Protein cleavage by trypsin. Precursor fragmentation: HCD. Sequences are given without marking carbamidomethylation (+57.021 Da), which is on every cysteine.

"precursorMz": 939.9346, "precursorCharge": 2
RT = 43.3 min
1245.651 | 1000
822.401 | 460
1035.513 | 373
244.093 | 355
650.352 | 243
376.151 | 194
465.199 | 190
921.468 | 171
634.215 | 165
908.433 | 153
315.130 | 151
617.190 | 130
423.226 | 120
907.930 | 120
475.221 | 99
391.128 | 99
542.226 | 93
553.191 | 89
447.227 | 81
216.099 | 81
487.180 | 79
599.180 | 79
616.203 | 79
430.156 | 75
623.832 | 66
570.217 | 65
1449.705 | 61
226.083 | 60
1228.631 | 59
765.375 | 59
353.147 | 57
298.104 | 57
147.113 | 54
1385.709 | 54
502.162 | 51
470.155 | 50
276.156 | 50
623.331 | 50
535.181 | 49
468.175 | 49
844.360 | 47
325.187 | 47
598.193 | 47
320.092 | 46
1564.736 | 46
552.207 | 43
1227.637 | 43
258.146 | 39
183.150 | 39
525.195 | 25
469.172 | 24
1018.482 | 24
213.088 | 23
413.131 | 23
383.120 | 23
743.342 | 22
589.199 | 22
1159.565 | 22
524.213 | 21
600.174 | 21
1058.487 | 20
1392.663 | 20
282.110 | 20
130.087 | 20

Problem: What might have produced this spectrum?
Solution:
1. NEADGM[Oxidation]PINVGDGGLFEK, 99%

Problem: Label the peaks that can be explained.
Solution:
ion	m/z
y12	1245.651
y8	822.401
y10	1035.513
b2	244.093
y6	650.352
y9	921.468
b6	634.215
prec-CH4SO^2+i	908.433
b3	315.130
b6-NH3	617.190
y3	423.226
prec-CH4SO^2	907.930
int. ADGM[Oxidation]	391.128
int. GLFE	447.227
a2	216.099
b5	487.180
b6-H2O	616.203
b4	430.156
y12^2+i	623.832
b6-CH4SO	570.217
y14	1449.705
b2-H2O	226.083
y12-NH3	1228.631
y7	765.375
b3-NH3	298.104
y1	147.113
y14-CH4SO	1385.709
b5-NH3	470.155
y2	276.156
y12^2	623.331
b8	844.360
int. PIN	325.187
int. DGM[Oxidation]	320.092
y15	1564.736
y12-H2O	1227.637
y2-H2O	258.146
b5-H2O	469.172
y10-NH3	1018.482
b4-NH3	413.131
y1-NH3	130.087

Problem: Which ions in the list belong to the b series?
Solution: b2, b3, b4, b5, b6 and b8.

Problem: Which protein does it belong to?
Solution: Ciliary neurotrophic factor (CNTF, P26441), residues 137 to 154.

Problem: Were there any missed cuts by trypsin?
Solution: It has none.

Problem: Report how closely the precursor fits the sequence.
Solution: The calculated m/z equals 939.9305; accordingly, the error equals +4.3 ppm.